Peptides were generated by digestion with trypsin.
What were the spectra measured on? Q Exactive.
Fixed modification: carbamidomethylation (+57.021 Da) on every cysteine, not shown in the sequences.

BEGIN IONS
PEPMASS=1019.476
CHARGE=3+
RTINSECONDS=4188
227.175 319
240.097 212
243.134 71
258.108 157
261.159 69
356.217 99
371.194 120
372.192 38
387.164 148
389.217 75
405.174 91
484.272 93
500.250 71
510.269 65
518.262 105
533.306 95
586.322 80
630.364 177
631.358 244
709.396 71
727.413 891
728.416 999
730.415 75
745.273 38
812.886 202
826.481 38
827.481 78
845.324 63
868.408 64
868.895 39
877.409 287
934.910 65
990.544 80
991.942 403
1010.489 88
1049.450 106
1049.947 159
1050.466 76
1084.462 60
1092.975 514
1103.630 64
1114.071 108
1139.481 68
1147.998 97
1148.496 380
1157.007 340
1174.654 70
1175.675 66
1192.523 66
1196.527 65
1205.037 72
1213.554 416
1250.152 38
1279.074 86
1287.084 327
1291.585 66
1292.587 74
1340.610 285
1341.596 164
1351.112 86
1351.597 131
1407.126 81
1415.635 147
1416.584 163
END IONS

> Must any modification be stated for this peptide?
None to report.

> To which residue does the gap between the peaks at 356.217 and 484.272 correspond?
The gap comes to 128.055. The residue that fits is glutamine (Q), residue mass 128.059.

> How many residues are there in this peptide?
The peptide has 25 residues.

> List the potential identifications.
LLEQFLQSDNDEQRPGYIQCGNFER (prob. 99%)

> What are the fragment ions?
227.175 b2, 240.097 internal EQ-H2O, 243.134 internal LE, 258.108 internal EQ, 261.159 internal FL, 356.217 b3, 371.194 internal LEQ, 387.164 internal EQF-H2O, 389.217 internal QFL, 405.174 internal EQF, 484.272 b4, 518.262 internal LEQF, 727.413 b6-NH3, 812.886 y13^2, 868.408 y14-H2O^2, 868.895 y14-NH3^2, 877.409 y14^2, 934.910 y15^2, 991.942 y16^2, 1049.450 y17^2, 1049.947 y17^2 M+1, 1084.462 y18-NH3^2, 1092.975 y18^2, 1147.998 y19-H2O^2, 1148.496 y19-NH3^2, 1157.007 y19^2, 1205.037 y20-NH3^2, 1213.554 y20^2, 1287.084 y21^2, 1340.610 y11, 1351.112 y22^2, 1407.126 y23-NH3^2, 1415.635 y23^2